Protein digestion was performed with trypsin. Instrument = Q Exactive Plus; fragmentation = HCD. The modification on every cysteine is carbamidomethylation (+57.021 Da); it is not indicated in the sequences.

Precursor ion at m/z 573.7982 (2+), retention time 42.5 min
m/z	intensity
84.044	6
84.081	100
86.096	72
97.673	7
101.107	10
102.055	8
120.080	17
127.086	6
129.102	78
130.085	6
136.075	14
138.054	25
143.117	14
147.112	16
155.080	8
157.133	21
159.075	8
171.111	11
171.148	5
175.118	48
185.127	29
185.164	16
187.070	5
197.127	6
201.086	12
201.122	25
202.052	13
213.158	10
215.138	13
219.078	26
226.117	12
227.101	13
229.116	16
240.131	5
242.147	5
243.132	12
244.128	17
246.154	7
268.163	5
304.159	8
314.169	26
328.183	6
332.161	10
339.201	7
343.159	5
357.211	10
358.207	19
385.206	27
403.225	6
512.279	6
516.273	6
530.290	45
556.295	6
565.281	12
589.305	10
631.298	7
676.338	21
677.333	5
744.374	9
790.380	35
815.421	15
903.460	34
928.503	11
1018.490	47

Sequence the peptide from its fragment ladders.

Precursor m/z 573.7982 at 2+ works out to 1145.582 Da neutral mass.

y series read C-terminus first; origin at water plus a proton (19.018):
y1 175.118: +156.100 = R
y2 304.159: +129.041 = E
y3 403.225: +99.066 = V
y4 589.305: +186.080 = W
y5 676.338: +87.033 = S
y6 790.380: +114.042 = N
y7 903.460: +113.080 = L/I
y8 1018.490: +115.030 = D
The last y ion falls 128.10 short of MH+, which corresponds to K

With a proton (1.007) as the starting point, the b ladder from the N-terminus reads:
b2 244.128: +243.121 = a gap, perhaps D + K, or G + W, or R + S
b3 357.211: +113.083 = L/I

KDINSWVER is the matched peptide, and its calculated mass is 1145.583 Da. The ladders do not distinguish L from I.

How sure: 0.99
Assignments: imm E-H2O (84.04) | imm K-NH3 (84.08) | imm L/I (86.10) | a1 (101.11) | imm E (102.06) | y1 (175.12) | b2-H2O (226.12) | b2-NH3 (227.10) | b2 (244.13) | y2 (304.16) | b3-H2O (339.20) | internal DIN (343.16) | b3 (357.21) | y3 (403.23) | p-NH3^2 (565.28) | y4 (589.31) | y5 (676.34) | y6 (790.38) | y7 (903.46) | y8 (1018.49)